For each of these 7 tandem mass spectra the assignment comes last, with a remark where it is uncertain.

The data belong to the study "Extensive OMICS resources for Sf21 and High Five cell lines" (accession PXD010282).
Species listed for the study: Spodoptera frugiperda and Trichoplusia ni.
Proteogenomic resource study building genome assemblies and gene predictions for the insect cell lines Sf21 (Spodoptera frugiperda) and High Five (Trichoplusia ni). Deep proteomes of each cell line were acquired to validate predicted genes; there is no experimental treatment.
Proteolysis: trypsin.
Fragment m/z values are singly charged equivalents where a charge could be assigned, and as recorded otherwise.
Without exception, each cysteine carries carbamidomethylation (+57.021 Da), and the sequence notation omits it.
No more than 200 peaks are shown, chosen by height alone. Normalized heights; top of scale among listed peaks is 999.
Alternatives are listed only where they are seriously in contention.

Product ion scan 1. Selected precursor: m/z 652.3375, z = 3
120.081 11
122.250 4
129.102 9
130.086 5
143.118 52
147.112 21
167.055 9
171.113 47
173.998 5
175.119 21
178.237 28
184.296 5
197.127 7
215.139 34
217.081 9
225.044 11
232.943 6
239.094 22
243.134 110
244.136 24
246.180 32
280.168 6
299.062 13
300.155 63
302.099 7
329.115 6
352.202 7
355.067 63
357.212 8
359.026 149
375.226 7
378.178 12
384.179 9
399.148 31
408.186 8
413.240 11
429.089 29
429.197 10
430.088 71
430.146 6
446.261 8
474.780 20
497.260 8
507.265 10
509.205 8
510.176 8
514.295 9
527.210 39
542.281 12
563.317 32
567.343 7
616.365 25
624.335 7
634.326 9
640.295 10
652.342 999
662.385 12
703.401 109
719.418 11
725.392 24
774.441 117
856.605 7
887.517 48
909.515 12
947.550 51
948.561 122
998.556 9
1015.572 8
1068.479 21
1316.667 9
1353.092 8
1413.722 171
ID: GLELEPGN(deam)EQLASGLAEVK - 0.95
Calculated monoisotopic mass: 1953.9895 Da | Mass error: +0.6 ppm | Explained intensity: 36% | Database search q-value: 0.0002
Assigned peaks: 147.112 [y1], 246.180 [y2], 375.226 [y3], 446.261 [y4], 616.365 [y6], 703.401 [y7], 352.202 [y7²⁺], 774.441 [y8], 887.517 [y9], 1015.572 [y10], 1316.667 [y13], 1413.722 [y14], 171.113 [b2], 300.155 [b3], 413.240 [b4], 542.281 [b5], 1068.479 [b10], 129.102 [y1-H2O], 130.086 [y1-NH3], 357.212 [y3-H2O], 998.556 [y10-NH3], 143.118 [a2], 215.139 [int(LE-CO)], 243.134 [int(LE)], 302.099 [int(GN(deam)E)], 399.148 [int(EPGN(deam))], 527.210 [int(PGN(deam)EQ)], 640.295 [int(PGN(deam)EQL)], 244.136 [int(LE) iso1]

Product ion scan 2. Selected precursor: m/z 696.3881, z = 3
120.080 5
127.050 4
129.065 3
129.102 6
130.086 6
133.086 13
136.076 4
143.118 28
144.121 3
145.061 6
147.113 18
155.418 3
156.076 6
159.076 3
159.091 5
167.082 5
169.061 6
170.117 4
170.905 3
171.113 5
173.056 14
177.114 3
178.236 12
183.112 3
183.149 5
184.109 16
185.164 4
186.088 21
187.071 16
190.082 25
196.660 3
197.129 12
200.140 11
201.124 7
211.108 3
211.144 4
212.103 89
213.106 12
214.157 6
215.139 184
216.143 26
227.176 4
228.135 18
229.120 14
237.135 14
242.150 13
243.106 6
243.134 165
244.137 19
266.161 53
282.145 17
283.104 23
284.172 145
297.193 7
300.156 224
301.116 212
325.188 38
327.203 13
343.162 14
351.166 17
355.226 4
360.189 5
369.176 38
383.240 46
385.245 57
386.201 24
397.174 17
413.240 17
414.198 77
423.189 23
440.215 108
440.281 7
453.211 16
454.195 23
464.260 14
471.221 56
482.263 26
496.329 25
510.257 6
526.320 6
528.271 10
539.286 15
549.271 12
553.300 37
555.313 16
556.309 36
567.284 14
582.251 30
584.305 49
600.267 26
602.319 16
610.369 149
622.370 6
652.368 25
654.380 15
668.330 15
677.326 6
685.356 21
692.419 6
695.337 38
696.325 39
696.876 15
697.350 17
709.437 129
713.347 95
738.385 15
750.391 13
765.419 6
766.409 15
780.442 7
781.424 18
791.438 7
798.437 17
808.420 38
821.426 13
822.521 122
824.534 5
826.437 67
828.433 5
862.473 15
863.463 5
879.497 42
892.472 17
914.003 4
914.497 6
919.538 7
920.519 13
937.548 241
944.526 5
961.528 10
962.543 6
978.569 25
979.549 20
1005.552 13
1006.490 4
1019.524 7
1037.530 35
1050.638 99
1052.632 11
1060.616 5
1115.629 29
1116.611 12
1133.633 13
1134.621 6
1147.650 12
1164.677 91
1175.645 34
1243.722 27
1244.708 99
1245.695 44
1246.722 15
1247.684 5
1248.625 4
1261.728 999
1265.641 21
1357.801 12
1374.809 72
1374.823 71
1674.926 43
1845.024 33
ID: IEGLN(deam)GQLPNLDLVNLVHK - 0.95
Calculated monoisotopic mass: 2086.1423 Da | Mass error: +0.1 ppm | Explained intensity: 77% | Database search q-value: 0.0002
Assigned peaks: 147.113 [y1], 284.172 [y2], 383.240 [y3], 496.329 [y4], 610.369 [y5], 709.437 [y6], 355.226 [y6²⁺], 822.521 [y7], 937.548 [y8], 1050.638 [y9], 1164.677 [y10], 1261.728 [y11], 1374.809 [y12], 1674.926 [y15], 1845.024 [y17], 243.134 [b2], 300.156 [b3], 413.240 [b4], 528.271 [b5], 713.347 [b7], 826.437 [b8], 1037.530 [b10], 1265.641 [b12], 129.102 [y1-H2O], 130.086 [y1-NH3], 266.161 [y2-H2O], 919.538 [y8-H2O], 920.519 [y8-NH3], 1147.650 [y10-NH3], 1243.722 [y11-H2O], 1244.708 [y11-NH3], 914.003 [y17-H2O²⁺], 914.497 [y17-NH3²⁺], 282.145 [b3-H2O], 510.257 [b5-H2O], 567.284 [b6-H2O], 808.420 [b8-H2O], 1019.524 [b10-H2O], 1248.625 [b12-NH3], 215.139 [a2], 385.245 [a4], 685.356 [a7], 798.437 [a8], 143.118 [int(GL-CO)], 145.061 [int(N(deam)G-CO)], 159.076 [int(EG-CO)], 169.061 [int(EG-H2O)], 171.113 [int(GL)], 173.056 [int(N(deam)G)], 183.149 [int(LP-CO)], 184.109 [int(PN-CO)], 186.088 [int(GQ)], 187.071 [int(EG)], 200.140 [int(NL-CO)], 201.124 [int(LN(deam)-CO)], 211.144 [int(LP)], 212.103 [int(PN)], 214.157 [int(QL-CO)], 228.135 [int(NL)], 229.120 [int(LN(deam))], 237.135 [int(VH)], 242.150 [int(QL)], 301.116 [int(N(deam)GQ)], 325.188 [int(LPN)], 327.203 [int(LVN)], 343.162 [int(NLD)], 414.198 [int(LN(deam)GQ)], 440.215 [int(PNLD)], 464.260 [int(NLVH)], 553.300 [int(PNLDL)], 652.368 [int(PNLDLV)], 144.121 [int(GL-CO) iso1], 213.106 [int(PN) iso1], 216.143 [a2 iso1], 244.137 [b2 iso1]

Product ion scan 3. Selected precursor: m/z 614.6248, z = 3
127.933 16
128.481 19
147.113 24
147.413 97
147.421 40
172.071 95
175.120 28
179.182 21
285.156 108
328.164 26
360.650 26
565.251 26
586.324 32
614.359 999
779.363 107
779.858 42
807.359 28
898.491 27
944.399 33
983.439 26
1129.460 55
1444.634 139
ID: NGLISEVGQHSN(deam)NAEGSK - 0.45; alternatively NGLISEVGQHSNN(deam)AEGSK - 0.40
Too few site-determining ions to place the modification firmly.
Assigned peaks (top candidate): 147.113 [y1], 807.359 [y8], 944.399 [y9], 565.251 [y11²⁺], 1444.634 [y14], 779.363 [y15²⁺], 172.071 [b2], 285.156 [b3], 779.858 [y15²⁺ iso1]

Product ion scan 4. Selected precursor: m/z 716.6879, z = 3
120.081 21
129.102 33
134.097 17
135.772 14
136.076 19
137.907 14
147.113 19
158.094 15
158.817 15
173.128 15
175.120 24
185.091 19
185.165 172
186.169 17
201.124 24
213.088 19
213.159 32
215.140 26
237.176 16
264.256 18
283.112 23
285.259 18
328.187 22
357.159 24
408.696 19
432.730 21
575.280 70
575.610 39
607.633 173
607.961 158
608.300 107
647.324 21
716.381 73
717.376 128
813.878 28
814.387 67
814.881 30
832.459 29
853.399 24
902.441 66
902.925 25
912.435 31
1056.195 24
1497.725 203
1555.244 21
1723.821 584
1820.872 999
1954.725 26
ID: VLDPPEGAAVYGDRW(ox)FPSR - 0.30; alternatively VLDPPEGAAVYGDRWFP(ox)SR - 0.05
Too few site-determining ions to place the modification firmly.
Assigned peaks (top candidate): 175.120 [y1], 432.730 [y6²⁺], 1497.725 [y13], 813.878 [y14²⁺], 1723.821 [y15], 1820.872 [y16], 607.633 [y16³⁺], 213.159 [b2], 328.187 [b3], 158.094 [y1-NH3], 853.399 [y15-H2O²⁺], 902.441 [y16-NH3²⁺], 185.165 [a2], 185.091 [int(PS)], 213.088 [int(DP)], 120.081 [imm. F], 136.076 [imm. Y], 186.169 [a2 iso1]

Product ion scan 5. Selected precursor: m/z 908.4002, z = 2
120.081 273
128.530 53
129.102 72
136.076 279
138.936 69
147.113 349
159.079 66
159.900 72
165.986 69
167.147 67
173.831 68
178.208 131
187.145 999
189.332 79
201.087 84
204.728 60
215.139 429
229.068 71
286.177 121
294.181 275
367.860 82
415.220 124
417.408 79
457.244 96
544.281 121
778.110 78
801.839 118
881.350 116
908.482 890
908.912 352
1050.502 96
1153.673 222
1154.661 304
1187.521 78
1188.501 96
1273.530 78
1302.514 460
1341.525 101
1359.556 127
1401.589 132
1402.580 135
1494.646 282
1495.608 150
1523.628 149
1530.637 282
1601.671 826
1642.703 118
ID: TLAEVDDDYVESYFK with a sodium ion in place of a proton (+21.982 Da) (unlocalised) - 0.90
Assigned peaks: 147.113 [y1], 294.181 [y2], 457.244 [y3], 544.281 [y4], 1302.514 [y10], 1401.589 [y11], 1530.637 [y12], 1601.671 [y13], 215.139 [b2], 286.177 [b3], 415.220 [b4], 881.350 [b8], 1359.556 [b12], 129.102 [y1-H2O], 187.145 [a2], 201.087 [int(AE)], 120.081 [imm. F], 136.076 [imm. Y]

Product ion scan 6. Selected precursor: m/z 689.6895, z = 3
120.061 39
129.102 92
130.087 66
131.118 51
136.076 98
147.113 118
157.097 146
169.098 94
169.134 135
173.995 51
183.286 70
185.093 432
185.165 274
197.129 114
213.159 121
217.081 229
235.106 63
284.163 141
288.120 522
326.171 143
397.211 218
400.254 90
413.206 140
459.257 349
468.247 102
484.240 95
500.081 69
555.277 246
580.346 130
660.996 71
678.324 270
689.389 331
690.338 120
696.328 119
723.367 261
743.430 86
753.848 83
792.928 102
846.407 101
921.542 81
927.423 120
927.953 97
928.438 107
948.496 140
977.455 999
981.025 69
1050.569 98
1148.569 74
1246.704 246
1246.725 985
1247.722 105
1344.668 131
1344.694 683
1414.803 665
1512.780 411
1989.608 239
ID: SPVEAAPAPVEAAAKPAS(ph)PVK - 0.90
Calculated monoisotopic mass: 2066.0449 Da | Mass error: +0.8 ppm | Explained intensity: 55% | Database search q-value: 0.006
Assigned peaks: 147.113 [y1], 678.324 [y6], 948.496 [y9], 1148.569 [y11], 1344.694 [y13], 1512.780 [y15], 185.093 [b2], 284.163 [b3], 413.206 [b4], 484.240 [b5], 555.277 [b6], 723.367 [b8], 129.102 [y1-H2O], 130.087 [y1-NH3], 580.346 [y6-H3PO4], 921.542 [y10-H3PO4], 1246.725 [y13-H3PO4], 1414.803 [y15-H3PO4], 743.430 [y16-H3PO4²⁺], 157.097 [a2], 169.098 [int(AP)], 169.134 [int(PV-CO)], 197.129 [int(PV)], 326.171 [int(PVE)], 397.211 [int(PVEA)], 468.247 [int(PVEAA)], 1247.722 [y13-H3PO4 iso1]

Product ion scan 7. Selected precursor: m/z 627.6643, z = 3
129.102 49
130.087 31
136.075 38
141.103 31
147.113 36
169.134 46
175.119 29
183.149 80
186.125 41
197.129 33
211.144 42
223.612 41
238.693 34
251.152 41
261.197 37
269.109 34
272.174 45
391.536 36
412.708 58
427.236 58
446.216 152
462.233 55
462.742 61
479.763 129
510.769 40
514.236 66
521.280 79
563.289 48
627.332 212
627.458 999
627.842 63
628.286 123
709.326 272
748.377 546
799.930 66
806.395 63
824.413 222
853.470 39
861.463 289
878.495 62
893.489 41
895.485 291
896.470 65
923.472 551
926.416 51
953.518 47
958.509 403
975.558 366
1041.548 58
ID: PWERPASVPIGQVW(ox)SR - 0.40
Assigned peaks: 175.119 [y1], 563.289 [y4], 748.377 [y6], 861.463 [y7], 958.509 [y8], 479.763 [y8²⁺], 824.413 [b7], 412.708 [b7²⁺], 923.472 [b8], 462.233 [b8²⁺], 510.769 [b9²⁺], 446.216 [y3-H2O], 223.612 [y3-H2O²⁺], 806.395 [b7-H2O], 895.485 [a8], 169.134 [int(VP-CO)], 183.149 [int(PI-CO)], 197.129 [int(VP)], 211.144 [int(PI)]